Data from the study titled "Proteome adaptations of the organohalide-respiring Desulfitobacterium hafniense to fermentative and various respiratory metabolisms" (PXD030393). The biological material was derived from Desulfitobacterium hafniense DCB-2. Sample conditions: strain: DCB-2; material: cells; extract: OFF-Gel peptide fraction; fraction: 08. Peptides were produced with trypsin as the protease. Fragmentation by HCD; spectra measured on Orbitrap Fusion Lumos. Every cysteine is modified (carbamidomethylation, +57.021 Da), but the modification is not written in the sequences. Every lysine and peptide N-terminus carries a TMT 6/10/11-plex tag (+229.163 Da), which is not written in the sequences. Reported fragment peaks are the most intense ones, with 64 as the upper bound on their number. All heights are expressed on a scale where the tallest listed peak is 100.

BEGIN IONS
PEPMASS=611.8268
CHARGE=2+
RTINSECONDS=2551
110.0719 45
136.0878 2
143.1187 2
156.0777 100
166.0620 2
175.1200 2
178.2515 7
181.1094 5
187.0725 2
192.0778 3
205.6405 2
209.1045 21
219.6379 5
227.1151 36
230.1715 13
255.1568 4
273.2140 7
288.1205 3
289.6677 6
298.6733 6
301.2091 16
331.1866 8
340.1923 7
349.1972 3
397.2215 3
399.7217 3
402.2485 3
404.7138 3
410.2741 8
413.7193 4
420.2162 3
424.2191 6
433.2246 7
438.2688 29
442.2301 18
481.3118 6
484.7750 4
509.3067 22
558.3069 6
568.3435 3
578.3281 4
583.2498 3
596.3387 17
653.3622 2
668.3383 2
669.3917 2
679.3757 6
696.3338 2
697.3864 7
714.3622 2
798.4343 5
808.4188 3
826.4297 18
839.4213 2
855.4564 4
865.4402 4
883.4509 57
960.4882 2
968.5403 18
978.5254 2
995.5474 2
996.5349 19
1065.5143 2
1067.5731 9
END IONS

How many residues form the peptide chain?
Residues: 10.

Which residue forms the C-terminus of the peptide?
It is histidine (H).

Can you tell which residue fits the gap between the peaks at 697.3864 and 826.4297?
The residue matching the gap of 129.0433 is glutamate (E), residue mass 129.0426.

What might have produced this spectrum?
AHASTEGIAH 99%

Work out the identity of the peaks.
{"110.0719": "imm. H", "156.0777": "y1", "187.0725": "int EG", "209.1045": "y2-H2O", "227.1151": "y2", "230.1715": "tag ion", "273.2140": "a1", "288.1205": "int TEG", "301.2091": "b1", "340.1923": "b5-H2O(2+)", "349.1972": "b5(2+)", "397.2215": "y4", "404.7138": "b6-H2O(2+)", "410.2741": "a2", "413.7193": "b6(2+)", "433.2246": "b7-H2O(2+)", "438.2688": "b2", "442.2301": "b7(2+)", "481.3118": "a3", "509.3067": "b3", "568.3435": "a4", "578.3281": "b4-H2O", "596.3387": "b4", "669.3917": "a5", "679.3757": "b5-H2O", "696.3338": "y7-H2O", "697.3864": "b5", "798.4343": "a6", "808.4188": "b6-H2O", "826.4297": "b6", "855.4564": "a7", "865.4402": "b7-H2O", "883.4509": "b7", "968.5403": "a8", "978.5254": "b8-H2O", "996.5349": "b8", "1067.5731": "b9"}

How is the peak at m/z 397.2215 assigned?
The identity of the m/z 397.2215 peak is y4: the last 4 residues (GIAH), charge 1+.

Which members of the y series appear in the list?
y1, y2 and y4.

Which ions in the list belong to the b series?
b1, b2, b3, b4, b5, b6, b7, b8 and b9.